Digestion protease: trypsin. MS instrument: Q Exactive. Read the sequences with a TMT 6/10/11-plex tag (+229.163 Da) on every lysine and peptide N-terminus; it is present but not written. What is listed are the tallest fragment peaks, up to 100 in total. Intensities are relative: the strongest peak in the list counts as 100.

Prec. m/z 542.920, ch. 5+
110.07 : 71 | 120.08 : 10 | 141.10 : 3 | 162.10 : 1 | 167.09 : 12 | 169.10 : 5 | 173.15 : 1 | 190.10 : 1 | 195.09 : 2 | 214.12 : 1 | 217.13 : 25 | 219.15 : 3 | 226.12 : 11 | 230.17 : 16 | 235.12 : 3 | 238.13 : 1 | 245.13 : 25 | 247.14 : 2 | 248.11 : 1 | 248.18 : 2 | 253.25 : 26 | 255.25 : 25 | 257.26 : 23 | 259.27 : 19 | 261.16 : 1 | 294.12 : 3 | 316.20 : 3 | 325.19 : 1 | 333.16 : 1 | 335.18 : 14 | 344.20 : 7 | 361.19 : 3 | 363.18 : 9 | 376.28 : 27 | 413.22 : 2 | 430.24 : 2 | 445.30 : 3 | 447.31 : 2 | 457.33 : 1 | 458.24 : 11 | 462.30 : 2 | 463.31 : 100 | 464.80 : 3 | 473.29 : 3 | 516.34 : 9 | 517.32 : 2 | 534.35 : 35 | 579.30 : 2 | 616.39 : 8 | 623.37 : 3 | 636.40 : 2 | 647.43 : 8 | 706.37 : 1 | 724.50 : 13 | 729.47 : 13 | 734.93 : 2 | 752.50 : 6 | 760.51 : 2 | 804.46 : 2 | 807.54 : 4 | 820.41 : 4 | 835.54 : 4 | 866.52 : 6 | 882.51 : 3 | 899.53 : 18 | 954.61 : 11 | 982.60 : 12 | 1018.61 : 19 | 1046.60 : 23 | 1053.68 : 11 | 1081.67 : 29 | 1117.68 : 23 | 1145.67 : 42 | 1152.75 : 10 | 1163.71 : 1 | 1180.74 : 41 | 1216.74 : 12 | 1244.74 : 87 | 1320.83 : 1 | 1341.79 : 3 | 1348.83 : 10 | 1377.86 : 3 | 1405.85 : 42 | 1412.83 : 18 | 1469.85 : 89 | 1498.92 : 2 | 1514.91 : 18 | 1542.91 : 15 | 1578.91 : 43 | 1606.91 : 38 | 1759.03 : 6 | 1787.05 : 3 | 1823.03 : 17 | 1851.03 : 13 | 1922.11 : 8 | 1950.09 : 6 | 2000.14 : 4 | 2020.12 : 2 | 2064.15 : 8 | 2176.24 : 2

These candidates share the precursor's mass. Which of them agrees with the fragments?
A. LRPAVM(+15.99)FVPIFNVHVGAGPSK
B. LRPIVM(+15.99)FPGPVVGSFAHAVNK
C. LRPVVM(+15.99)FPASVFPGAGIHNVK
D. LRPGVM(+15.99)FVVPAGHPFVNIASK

Select D (LRPGVM(+15.99)FVVPAGHPFVNIASK). b and y ions matched in the spectrum: 2 for A, 1 for B, 1 for C and 16 for D.

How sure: confident, 99%
Peak identities: 110.07: imm. H; 120.08: imm. F; 141.10: int(PA-CO); 167.09: int(GH-CO); 169.10: int(PA); 195.09: int(GH); 214.12: int(VN); 217.13: int(PF-CO); 219.15: int(FV-CO); 226.12: int(PAG); 230.17: tag ion; 235.12: int(HP); 245.13: int(PF); 247.14: int(FV); 325.19: int(VPAG); 344.20: int(PFV); 361.19: int(FVN); 363.18: int(PAGH); 376.28: y1; 445.30: y2-H2O; 458.24: int(PFVN); 463.31: y2; 516.34: y3-H2O; 517.32: y3-NH3; 534.35: y3; 636.40: b4-NH3; 647.43: y4; 724.50: a5; 752.50: b5; 835.54: b6-CH4SO; 882.51: b6-NH3; 899.53: b6; 982.60: b7-CH4SO; 1018.61: a7; 1046.60: b7; 1081.67: b8-CH4SO; 1117.68: a8; 1145.67: b8; 1180.74: b9-CH4SO; 1216.74: a9; 1244.74: b9; 1341.79: b10; 1348.83: b11-CH4SO; 1405.85: b12-CH4SO; 1412.83: b11; 1469.85: b12; 1542.91: b13-CH4SO; 1578.91: a13; 1606.91: b13; 1823.03: a15; 1851.03: b15; 1922.11: a16; 1950.09: b16; 2000.14: b17-CH4SO; 2064.15: b17